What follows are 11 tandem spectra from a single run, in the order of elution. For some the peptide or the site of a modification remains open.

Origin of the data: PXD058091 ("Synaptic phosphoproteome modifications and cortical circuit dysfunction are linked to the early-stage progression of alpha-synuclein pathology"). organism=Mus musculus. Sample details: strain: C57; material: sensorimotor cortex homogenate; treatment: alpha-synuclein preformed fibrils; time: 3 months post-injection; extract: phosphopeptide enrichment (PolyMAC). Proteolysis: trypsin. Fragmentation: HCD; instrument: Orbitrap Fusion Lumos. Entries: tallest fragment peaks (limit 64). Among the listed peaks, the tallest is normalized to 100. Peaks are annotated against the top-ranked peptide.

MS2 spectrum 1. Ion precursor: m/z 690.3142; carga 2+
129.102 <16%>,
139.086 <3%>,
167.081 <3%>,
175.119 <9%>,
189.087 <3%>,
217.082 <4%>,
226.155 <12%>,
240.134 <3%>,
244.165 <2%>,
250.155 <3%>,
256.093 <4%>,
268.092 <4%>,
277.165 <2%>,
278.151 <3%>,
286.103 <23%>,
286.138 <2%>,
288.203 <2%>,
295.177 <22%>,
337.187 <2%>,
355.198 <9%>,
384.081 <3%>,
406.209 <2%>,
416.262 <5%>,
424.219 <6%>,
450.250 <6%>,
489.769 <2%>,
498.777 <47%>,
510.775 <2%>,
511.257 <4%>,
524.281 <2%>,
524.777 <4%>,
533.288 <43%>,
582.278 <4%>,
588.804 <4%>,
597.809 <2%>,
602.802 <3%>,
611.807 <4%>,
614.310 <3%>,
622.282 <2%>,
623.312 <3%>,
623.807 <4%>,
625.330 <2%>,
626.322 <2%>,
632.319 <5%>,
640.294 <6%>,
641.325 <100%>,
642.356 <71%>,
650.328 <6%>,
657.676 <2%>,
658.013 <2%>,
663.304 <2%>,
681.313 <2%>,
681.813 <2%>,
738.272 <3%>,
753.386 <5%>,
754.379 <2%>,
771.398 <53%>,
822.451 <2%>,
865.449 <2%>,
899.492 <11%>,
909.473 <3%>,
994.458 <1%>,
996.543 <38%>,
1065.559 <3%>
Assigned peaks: 641.325: parent-H3PO4++, 642.356: y(5), 771.398: y(6), 498.777: y(8)++, 533.288: y(9)-H3PO4++, 996.543: y(8), 286.103: b(3)-H3PO4, 226.155: int. PK, 899.492: y(7), 175.119: y(1), 355.198: int. PKE, 640.294: b(6)-H3PO4, 450.250: y(7)++, 416.262: y(3), 753.386: y(6)-H2O, 217.082: b(2), 582.278: y(9)++, 189.087: a(2), 1065.559: y(9)-H3PO4, 738.272: b(6), 384.081: b(3), 597.809: y(10)-H3PO4++, 625.330: y(5)-NH3, 754.379: y(6)-NH3, 489.769: y(8)-H2O++, 337.187: int. PKE-H2O, 681.813: parent-H2O++ isotope, 288.203: y(2), 681.313: parent-H2O++
Sequence: SES(ph)PKEPEQLR
Confidence: 99%
Other possibilities: none

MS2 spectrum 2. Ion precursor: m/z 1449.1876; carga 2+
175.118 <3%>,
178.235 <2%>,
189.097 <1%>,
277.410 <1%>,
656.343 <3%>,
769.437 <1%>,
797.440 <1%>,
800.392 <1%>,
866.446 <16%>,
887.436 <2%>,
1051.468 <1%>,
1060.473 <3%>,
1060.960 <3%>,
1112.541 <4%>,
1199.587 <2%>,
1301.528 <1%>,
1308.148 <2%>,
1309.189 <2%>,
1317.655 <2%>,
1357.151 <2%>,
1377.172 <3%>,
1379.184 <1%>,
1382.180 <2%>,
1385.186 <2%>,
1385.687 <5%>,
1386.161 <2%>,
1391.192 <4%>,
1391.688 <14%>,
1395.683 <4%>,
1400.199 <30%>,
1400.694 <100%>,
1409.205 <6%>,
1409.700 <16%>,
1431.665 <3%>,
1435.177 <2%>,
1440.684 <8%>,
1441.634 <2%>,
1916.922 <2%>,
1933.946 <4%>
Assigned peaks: 1400.199: parent-H3PO4++, 866.446: b(8)-H3PO4, 1440.684: parent-NH3++, 1112.541: y(10), 1933.946: y(18), 1395.683: y(13), 175.118: y(1), 656.343: y(5), 1357.151: y(24)++, 1308.148: y(24)-H3PO4++, 887.436: y(8), 1199.587: y(11), 1916.922: y(18)-NH3, 797.440: b(7), 800.392: y(7)
Sequence: SPSQQRLS(ph)PQGQQPVSPQSGSPQQQR
Confidence: 70%
Other possibilities: SPS(ph)QQRLSPQGQQPVSPQSGSPQQQR - 10%; S(ph)PSQQRLSPQGQQPVSPQSGSPQQQR - 10%

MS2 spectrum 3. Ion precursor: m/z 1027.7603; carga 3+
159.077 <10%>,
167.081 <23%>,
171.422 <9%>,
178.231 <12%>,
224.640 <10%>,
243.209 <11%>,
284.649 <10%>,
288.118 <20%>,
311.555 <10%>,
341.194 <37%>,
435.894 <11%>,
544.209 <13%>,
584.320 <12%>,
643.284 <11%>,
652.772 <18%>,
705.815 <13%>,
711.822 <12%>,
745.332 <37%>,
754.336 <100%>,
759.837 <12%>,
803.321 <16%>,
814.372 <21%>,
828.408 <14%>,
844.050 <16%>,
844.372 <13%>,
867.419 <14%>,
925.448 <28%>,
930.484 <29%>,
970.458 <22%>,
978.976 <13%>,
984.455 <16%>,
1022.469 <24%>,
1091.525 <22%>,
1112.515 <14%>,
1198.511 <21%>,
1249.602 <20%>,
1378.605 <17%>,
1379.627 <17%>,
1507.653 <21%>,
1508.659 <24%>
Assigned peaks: 754.336: y(14)-H3PO4++, 341.194: y(3), 1508.659: y(14)-H3PO4 isotope, 1198.511: y(11)-H3PO4, 1507.653: y(14)-H3PO4, 814.372: y(7), 288.118: b(3), 1249.602: b(12)-H3PO4, 803.321: y(14)++, 1112.515: b(11)-H3PO4, 705.815: y(13)-H3PO4++, 584.320: y(5), 159.077: b(2)
Sequence: TGEPS(ph)PPHDVLHEPPDTVS(ph)DDDKDHGK
Confidence: 55%
Other possibilities: TGEPS(ph)PPHDVLHEPPDT(ph)VSDDDKDHGK - 35%

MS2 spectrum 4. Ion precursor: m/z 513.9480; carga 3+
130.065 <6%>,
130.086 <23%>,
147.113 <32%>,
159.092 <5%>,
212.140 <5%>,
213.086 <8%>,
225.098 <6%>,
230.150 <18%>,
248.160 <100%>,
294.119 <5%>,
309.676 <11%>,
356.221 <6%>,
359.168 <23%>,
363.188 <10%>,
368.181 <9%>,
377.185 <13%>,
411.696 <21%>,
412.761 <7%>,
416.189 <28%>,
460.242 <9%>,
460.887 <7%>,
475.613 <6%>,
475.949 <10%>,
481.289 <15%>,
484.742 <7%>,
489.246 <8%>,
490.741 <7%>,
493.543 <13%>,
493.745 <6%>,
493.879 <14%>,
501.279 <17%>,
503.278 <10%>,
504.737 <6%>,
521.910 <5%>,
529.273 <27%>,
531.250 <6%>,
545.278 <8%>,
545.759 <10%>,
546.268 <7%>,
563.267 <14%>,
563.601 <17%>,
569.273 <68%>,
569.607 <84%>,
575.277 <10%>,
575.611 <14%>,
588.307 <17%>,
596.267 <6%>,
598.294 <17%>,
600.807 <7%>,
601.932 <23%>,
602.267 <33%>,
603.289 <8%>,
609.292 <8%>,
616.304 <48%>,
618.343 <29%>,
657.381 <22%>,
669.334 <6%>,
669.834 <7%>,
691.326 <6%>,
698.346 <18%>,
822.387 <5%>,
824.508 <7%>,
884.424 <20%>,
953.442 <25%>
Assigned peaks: 248.160: y(2), 147.113: y(1), 618.343: y(6), 130.086: y(1)-NH3, 657.381: y(12)-H3PO4++, 230.150: y(2)-H2O, 501.279: b(8)-H2O++, 481.289: parent-H3PO4+++, 309.676: y(6)++, 503.278: y(5)-H2O, 213.086: b(3)-H2O++, 412.761: b(7)-H3PO4++, 824.508: b(7)-H3PO4, 356.221: b(6)-H3PO4++
Sequence: KFS(ph)RPLLPATTTK
Confidence: 90%
Other possibilities: none

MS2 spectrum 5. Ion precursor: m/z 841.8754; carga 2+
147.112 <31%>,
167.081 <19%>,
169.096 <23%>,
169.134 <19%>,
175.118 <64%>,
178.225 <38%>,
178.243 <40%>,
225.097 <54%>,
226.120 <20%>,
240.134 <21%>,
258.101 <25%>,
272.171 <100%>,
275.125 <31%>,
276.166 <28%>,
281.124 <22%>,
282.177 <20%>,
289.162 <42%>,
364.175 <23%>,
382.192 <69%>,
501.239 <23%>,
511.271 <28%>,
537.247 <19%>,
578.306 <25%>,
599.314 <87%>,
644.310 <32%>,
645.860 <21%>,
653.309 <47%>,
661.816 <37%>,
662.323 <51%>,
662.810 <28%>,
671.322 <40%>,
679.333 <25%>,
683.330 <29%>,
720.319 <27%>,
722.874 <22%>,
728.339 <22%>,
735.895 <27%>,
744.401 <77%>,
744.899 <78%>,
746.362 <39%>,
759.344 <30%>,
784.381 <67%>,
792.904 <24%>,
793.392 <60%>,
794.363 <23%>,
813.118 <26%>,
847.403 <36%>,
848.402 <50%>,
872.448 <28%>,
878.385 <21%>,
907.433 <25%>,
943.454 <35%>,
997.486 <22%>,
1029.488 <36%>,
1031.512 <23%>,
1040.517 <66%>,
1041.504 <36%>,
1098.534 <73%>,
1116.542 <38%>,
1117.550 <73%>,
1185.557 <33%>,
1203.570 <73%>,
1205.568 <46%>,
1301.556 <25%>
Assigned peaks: 272.171: y(2), 1203.570: y(11)-H3PO4, 382.192: b(3), 175.118: y(1), 746.362: y(6), 1116.542: y(10)-H3PO4, 847.403: y(7), 943.454: y(8)-NH3, 1301.556: y(11), 364.175: b(3)-H2O, 728.339: y(6)-H2O
Sequence: LMHSSS(ph)LTNSC(cam)IPR
Confidence: 55%
Other possibilities: LMHSS(ph)SLTNSC(cam)IPR - 30%

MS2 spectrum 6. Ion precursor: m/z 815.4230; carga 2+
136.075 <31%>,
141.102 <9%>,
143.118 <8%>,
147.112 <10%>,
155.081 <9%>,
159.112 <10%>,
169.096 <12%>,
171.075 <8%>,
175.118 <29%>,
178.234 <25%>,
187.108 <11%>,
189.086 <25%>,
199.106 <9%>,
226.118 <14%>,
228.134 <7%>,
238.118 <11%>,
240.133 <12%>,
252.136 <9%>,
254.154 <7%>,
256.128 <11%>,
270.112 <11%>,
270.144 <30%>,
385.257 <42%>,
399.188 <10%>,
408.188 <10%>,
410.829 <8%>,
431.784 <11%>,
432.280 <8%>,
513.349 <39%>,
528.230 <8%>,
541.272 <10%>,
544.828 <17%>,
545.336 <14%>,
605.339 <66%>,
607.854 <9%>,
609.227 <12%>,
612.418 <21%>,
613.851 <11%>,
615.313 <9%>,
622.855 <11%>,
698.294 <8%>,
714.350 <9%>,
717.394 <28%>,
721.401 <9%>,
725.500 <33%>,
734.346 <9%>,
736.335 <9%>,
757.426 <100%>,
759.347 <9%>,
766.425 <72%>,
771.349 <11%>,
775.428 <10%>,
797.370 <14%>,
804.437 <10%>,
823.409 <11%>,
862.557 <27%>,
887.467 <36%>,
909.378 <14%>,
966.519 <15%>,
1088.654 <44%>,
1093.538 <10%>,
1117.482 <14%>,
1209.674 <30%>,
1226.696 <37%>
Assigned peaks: 766.425: parent-H3PO4++, 1088.654: y(9), 385.257: y(3), 513.349: y(4), 725.500: y(6), 270.144: b(3)-H2O, 175.118: y(1), 862.557: y(7), 189.086: b(2), 612.418: y(5), 544.828: y(9)++, 1117.482: b(10), 431.784: y(7)++, 622.855: y(11)-H3PO4++, 171.075: b(2)-H2O
Sequence: TSVSS(ph)PEHLVKPLR
Confidence: 65%
Other possibilities: TSVS(ph)SPEHLVKPLR - 30%

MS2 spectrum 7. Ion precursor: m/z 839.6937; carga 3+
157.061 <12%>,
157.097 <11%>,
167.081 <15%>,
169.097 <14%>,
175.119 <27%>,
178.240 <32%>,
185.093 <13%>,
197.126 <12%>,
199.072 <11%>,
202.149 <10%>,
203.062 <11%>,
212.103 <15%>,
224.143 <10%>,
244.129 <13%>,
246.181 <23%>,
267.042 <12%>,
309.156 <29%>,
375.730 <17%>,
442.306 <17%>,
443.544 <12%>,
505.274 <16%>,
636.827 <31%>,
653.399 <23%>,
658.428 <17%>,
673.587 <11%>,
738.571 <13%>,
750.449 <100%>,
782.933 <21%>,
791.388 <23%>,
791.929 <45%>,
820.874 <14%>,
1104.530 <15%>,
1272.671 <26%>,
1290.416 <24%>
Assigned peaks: 750.449: y(7), 309.156: int. PPN, 653.399: y(6), 246.181: y(2), 442.306: y(4), 375.730: y(7)++, 505.274: int. PPNPV
Sequence: SNSQC(cam)DSHDEEIS(ph)PTPPNPVVK
Confidence: 40%
Other possibilities: S(ph)NSQC(cam)DSHDEEISPTPPNPVVK - 10%

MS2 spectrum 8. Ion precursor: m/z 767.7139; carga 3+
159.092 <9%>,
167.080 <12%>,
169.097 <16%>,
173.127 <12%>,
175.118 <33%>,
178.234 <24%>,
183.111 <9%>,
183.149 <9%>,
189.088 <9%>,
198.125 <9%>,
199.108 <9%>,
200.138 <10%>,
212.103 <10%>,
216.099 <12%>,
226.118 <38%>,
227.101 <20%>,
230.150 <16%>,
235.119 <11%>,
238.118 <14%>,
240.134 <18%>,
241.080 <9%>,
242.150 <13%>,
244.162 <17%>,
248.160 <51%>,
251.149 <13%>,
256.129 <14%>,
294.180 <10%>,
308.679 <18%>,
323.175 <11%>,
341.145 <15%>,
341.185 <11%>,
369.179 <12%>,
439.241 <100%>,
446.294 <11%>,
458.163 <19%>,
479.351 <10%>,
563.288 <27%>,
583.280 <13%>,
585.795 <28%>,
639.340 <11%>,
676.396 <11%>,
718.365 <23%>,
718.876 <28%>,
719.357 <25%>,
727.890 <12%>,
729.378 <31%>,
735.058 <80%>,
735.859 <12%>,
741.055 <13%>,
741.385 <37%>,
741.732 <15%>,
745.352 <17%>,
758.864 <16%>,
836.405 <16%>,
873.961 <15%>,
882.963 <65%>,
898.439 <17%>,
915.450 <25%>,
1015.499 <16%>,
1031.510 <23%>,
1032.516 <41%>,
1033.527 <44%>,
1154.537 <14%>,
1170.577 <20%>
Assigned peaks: 439.241: b(4)-H3PO4, 735.058: parent-H3PO4+++, 882.963: y(17)++, 175.118: y(1), 729.378: y(14)++, 585.795: y(11)++, 915.450: y(8), 1170.577: y(11), 308.679: y(5)++, 898.439: y(8)-NH3, 244.162: y(4)++, 873.961: y(17)-H2O++, 256.129: int. PAS, 238.118: int. PAS-H2O
Sequence: RAQT(ph)PPISSLPASPSDEVGRR
Confidence: 90%
Other possibilities: none

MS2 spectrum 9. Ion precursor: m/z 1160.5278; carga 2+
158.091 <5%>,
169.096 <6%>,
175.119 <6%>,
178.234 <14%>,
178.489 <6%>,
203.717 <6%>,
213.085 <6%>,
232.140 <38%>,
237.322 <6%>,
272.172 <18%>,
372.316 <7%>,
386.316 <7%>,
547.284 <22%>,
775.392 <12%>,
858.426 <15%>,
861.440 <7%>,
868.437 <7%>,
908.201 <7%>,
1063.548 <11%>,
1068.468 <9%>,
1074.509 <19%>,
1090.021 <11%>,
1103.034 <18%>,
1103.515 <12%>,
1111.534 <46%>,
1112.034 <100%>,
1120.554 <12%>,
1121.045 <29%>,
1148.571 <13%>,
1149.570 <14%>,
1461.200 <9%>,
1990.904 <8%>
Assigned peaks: 1112.034: parent-H3PO4++ isotope, 1111.534: parent-H3PO4++, 232.140: y(2), 547.284: y(5), 1074.509: y(10), 1149.570: b(10)-H3PO4 isotope, 1148.571: b(10)-H3PO4, 775.392: y(7), 213.085: b(2)-H2O, 175.119: y(1), 158.091: y(1)-NH3
Sequence: TEQELPRPQS(ph)PSDLDSLDGR
Confidence: 75%
Other possibilities: T(ph)EQELPRPQSPSDLDSLDGR - 15%

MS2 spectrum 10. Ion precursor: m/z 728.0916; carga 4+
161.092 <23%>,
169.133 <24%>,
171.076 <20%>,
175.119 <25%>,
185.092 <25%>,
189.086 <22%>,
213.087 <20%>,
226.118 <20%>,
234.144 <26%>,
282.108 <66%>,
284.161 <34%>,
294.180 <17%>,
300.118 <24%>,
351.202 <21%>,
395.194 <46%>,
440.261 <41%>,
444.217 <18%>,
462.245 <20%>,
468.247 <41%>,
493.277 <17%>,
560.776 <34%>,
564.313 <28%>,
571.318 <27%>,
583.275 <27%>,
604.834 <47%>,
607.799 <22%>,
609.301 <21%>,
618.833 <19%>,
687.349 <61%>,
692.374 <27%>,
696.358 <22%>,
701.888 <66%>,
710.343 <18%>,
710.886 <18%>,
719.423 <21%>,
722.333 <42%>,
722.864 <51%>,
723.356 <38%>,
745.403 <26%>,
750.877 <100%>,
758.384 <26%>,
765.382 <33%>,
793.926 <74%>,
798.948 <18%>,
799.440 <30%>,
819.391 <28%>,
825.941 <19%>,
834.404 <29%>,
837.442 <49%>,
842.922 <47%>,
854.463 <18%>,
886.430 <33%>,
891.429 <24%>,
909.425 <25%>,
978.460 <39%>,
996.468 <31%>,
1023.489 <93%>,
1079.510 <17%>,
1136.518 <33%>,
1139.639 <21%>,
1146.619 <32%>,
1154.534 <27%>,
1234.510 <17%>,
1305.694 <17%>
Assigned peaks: 1023.489: b(9), 687.349: b(13)++, 722.864: b(14)++, 722.333: int. PQHVME, 468.247: y(4), 284.161: b(3)-H2O, 560.776: b(10)++, 765.382: y(7)-H3PO4, 996.468: y(10)-H3PO4, 583.275: y(5), 1154.534: y(12)-H3PO4, 758.384: b(15)++, 234.144: y(2), 745.403: b(7)-H2O, 909.425: y(9)-H3PO4, 161.092: a(2), 696.358: y(6), 189.086: b(2), 609.301: b(11)++, 351.202: int. PPVG, 171.076: b(2)-H2O, 462.245: int. PQHV, 294.180: int. PPV, 1234.510: y(12)-H2O, 493.277: int. PPVGAA
Sequence: TSLPQHVMEPPVGAAAAGTSGSS(ph)LDSFSK
Confidence: 75%
Other possibilities: TSLPQHVMEPPVGAAAAGTSGS(ph)SLDSFSK - 15%; TSLPQHVMEPPVGAAAAGTS(ph)GSSLDSFSK - 5%

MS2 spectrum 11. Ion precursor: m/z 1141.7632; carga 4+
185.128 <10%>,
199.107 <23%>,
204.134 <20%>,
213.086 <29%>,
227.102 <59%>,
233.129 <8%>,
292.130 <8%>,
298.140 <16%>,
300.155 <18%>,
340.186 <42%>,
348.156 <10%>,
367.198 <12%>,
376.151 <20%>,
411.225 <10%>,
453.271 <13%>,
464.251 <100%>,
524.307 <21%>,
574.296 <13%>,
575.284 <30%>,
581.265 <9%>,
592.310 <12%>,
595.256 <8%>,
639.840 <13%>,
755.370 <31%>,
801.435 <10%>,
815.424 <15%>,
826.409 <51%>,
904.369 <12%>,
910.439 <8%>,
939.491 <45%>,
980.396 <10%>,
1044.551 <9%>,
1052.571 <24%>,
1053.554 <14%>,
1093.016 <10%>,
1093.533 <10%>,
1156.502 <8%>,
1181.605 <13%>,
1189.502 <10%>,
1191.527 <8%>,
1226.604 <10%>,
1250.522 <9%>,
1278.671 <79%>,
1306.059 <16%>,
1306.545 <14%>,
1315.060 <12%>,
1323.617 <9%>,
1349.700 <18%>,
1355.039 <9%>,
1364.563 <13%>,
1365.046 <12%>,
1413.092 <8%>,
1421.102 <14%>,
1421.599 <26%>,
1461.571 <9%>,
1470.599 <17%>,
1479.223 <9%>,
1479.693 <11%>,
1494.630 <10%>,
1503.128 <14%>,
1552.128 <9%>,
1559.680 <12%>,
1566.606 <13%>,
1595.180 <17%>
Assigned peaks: 464.251: y(4), 1278.671: y(11), 227.102: int. PE, 826.409: y(7), 939.491: y(8), 340.186: int. PEI, 755.370: y(6), 575.284: y(5)-NH3, 213.086: int. PD, 1421.599: b(25)-H3PO4++ isotope, 1052.571: y(9), 199.107: int. PE-CO, 524.307: int. PEIIA, 204.134: y(2), 376.151: int. PDY, 1349.700: y(12), 300.155: b(3), 298.140: int. APE, 1421.102: b(25)-H3PO4++, 639.840: y(11)++, 1566.606: b(13), 1181.605: y(10), 453.271: int. PEII, 592.310: y(5), 367.198: y(3), 1315.060: b(23)-H3PO4++, 411.225: int. IAPE, 980.396: b(25)+++, 1189.502: b(10), 185.128: b(2), 1355.039: b(23)-H2O++, 1461.571: b(25)-NH3++, 595.256: b(10)++, 292.130: int. YQ, 1156.502: b(20)-NH3++
Sequence: IADFGMC(cam)KEHMMDGVTTRTFC(cam)GT(ph)PDYIAPEIIAYQPYGK
Confidence: 40%
Other possibilities: IADFGMC(cam)KEHMMDGVT(ph)TRTFC(cam)GTPDYIAPEIIAYQPYGK - 15%; IADFGMC(cam)KEHMMDGVTT(ph)RTFC(cam)GTPDYIAPEIIAYQPYGK - 15%; IADFGMC(cam)KEHMMDGVTTRT(ph)FC(cam)GTPDYIAPEIIAYQPYGK - 15%